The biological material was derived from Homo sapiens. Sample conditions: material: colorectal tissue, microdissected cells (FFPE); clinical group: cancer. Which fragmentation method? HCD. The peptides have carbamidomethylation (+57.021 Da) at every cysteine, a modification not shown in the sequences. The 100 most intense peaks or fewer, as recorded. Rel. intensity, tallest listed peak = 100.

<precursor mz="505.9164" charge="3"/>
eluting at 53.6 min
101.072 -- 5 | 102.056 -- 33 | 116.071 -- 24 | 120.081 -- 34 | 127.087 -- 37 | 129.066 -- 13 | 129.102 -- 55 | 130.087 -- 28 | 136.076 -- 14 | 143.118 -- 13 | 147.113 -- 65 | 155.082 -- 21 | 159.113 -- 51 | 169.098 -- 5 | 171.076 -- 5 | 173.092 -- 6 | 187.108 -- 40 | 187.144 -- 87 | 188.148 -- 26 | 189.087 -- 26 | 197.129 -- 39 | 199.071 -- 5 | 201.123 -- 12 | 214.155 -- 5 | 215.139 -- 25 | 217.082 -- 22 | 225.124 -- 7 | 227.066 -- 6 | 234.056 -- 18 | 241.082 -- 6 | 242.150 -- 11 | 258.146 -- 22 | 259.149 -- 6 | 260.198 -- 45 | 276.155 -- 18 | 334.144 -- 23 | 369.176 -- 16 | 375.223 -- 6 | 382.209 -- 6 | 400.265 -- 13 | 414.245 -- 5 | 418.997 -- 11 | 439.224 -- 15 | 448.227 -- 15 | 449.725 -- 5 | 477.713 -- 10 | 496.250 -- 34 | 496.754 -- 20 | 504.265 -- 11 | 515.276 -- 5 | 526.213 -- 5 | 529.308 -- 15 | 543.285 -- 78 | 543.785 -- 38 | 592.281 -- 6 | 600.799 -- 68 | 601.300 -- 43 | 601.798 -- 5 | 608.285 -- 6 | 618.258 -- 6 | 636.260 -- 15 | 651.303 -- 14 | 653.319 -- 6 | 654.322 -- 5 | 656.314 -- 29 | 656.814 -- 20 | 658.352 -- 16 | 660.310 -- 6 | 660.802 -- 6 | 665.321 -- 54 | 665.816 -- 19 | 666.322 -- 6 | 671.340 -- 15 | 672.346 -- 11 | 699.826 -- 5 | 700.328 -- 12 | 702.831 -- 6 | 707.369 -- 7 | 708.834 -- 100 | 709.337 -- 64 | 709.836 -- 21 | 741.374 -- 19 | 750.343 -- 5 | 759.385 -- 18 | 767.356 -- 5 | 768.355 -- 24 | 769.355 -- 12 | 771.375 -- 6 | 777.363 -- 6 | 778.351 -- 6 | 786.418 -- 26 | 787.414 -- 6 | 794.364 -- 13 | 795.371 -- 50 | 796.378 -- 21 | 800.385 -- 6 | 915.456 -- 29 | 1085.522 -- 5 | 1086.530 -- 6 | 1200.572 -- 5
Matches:
1. VSEN(deam)GLEQEERKP | 99%
Mods: deamidation on N4; Calculated mass: 1514.7213 Da; Precursor error: +4.0 ppm; Bond coverage: 10 of 12; Species: Homo sapiens; Neutral mass: 1514.727 Da; Order not shown by the fragments: G5-L6, R11-K12
Peak identities: y1 116.071, y3 400.265, y4 529.308, y5 658.352, y6 786.418, y7 915.456, y9++ 543.285, y10 1200.572, y10++ 600.799, y11++ 665.321, y12++ 708.834, b2 187.108, y7-NH3++ 449.725, y10-NH3++ 592.281, y11-H2O++ 656.314, y12-H2O++ 699.826, y12-NH3++ 700.328, b2-H2O 169.098, a2 159.113, internal ERK 414.245, Imm-Q 101.072, Imm-E 102.056, y9++ isotope 543.785, y10++ isotope 601.300, y10++ 2nd isotope 601.798, y11-H2O++ isotope 656.814, y12++ isotope 709.337, y12++ 2nd isotope 709.836